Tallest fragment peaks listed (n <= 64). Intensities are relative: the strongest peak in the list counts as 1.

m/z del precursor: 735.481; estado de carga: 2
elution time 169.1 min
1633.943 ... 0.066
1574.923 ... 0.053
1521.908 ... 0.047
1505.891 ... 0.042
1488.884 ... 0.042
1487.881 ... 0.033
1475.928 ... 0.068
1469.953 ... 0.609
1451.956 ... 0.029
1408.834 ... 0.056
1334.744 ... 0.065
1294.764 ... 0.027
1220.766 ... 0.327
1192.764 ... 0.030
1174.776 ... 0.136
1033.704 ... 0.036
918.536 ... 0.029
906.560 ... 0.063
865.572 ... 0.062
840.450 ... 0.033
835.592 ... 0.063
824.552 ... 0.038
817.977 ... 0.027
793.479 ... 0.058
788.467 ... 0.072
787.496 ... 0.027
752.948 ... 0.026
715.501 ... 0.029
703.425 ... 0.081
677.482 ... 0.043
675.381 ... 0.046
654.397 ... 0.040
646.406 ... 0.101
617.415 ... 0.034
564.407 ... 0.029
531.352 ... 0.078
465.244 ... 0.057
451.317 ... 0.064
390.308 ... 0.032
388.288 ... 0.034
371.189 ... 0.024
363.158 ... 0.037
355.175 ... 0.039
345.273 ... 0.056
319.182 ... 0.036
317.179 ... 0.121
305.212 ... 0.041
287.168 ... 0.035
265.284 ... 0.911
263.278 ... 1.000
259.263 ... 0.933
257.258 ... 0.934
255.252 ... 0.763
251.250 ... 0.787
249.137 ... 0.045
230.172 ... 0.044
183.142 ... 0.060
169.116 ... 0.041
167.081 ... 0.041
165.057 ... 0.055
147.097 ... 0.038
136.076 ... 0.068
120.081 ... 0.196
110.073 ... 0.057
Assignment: [TMTpro]-LLDFILK[TMTpro]
Probability: 85%
Formula: C59[13C]14H122N10[15N]4O16; Share of listed intensity explained: 14%; Backbone bonds with an ion: 4 of 6; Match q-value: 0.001; Stretches of unproven order: L1-D3
Peak identities: 120.081 imm(F); 305.212 cleaved tag; 390.308 a1+; 451.317 y1+; 564.407 y2+; 646.406 b3+; 677.482 y3+; 793.479 b4+; 824.552 y4+; 906.560 b5+; 1469.953 parent+

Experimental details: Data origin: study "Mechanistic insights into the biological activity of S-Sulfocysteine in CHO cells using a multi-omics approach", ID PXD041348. Organism(s): Cricetulus griseus. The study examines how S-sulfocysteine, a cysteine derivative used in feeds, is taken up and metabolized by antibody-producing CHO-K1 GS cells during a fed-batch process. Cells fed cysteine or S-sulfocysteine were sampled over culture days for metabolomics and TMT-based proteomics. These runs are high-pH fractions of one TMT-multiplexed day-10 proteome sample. Proteins were digested with trypsin. The instrument in this experiment was timsTOF Pro.